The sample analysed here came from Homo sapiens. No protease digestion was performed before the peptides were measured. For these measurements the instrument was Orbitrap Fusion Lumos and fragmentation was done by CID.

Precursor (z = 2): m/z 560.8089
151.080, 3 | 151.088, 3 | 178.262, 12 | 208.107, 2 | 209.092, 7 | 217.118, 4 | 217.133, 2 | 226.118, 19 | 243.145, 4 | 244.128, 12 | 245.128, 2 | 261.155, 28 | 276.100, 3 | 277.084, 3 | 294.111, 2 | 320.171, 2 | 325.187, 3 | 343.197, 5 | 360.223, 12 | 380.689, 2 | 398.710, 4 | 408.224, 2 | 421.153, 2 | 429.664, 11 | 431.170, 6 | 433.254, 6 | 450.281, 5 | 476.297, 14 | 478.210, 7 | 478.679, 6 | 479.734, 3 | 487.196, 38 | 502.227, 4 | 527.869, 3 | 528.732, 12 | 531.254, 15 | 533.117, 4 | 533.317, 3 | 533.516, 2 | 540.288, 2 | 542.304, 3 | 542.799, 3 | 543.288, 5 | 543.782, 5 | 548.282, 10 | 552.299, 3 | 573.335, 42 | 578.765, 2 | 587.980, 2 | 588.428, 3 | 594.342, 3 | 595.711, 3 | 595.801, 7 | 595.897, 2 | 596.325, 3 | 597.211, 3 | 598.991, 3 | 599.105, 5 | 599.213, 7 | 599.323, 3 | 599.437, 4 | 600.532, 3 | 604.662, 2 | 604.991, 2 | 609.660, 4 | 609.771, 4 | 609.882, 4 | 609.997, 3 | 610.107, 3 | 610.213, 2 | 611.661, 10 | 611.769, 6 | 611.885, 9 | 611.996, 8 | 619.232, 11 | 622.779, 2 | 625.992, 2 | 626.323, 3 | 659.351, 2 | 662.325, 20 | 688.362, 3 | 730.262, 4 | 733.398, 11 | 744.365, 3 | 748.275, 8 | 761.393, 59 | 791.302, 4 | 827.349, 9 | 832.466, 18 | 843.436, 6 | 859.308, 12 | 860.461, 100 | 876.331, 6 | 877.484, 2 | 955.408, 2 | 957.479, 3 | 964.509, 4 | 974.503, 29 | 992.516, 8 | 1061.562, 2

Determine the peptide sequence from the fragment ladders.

At charge 2+, a precursor m/z of 560.8089 gives a neutral mass of 1119.603 Da.

We read the y series from the C-terminus, starting from water plus a proton (19.018):
y2 261.155: +242.137 = possibly E + L/I, or K + N
y3 360.223: +99.068 = V
y5 573.335: +213.112 = possibly G + R, or N + V
y6 688.362: +115.027 = D
y8 964.509: +276.147 = possibly L/I + Y
Final y -> MH+: 156.10 = R

b series, reading in from the N-terminus, initial value a proton (1.007):
b2 320.171: +319.164 = possibly R + Y
b3 433.254: +113.083 = L/I
b4 548.282: +115.028 = D
b5 662.325: +114.043 = N
b6 761.393: +99.068 = V
b7 860.461: +99.068 = V
b8 974.503: +114.042 = N
From the last b ion to the whole peptide (MH+, less water): 128.10 = K

The complement of y 964.509 lies 163.06 from b 320.171: Y

It matches RYLDNVVNK, which is 1119.604 Da by calculation. The mass differences alone cannot distinguish L from I.

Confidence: 99%
Assigned peaks:
  243.145 y2-H2O+
  244.128 y2-NH3+
  261.155 y2+
  320.171 b2+
  343.197 y3-NH3+
  360.223 y3+
  433.254 b3+
  531.254 b4-NH3+
  548.282 b4+
  552.299 precursor-NH3++
  573.335 y5+
  662.325 b5+
  688.362 y6+
  733.398 a6+
  744.365 b6-NH3+
  761.393 b6+
  832.466 a7+
  843.436 b7-NH3+
  860.461 b7+
  957.479 b8-NH3+
  964.509 y8+
  974.503 b8+
Further peaks fit a co-eluting peptide: FPQEGMHQM[Oxidation], charge 2, m/z 560.73; its peaks: b2+ 245.128, y2+ 294.111, y3+ 431.170, b4+ 502.227, y5+ 619.232, y6+ 748.275, b7+ 827.349, y7+ 876.331, b8+ 955.408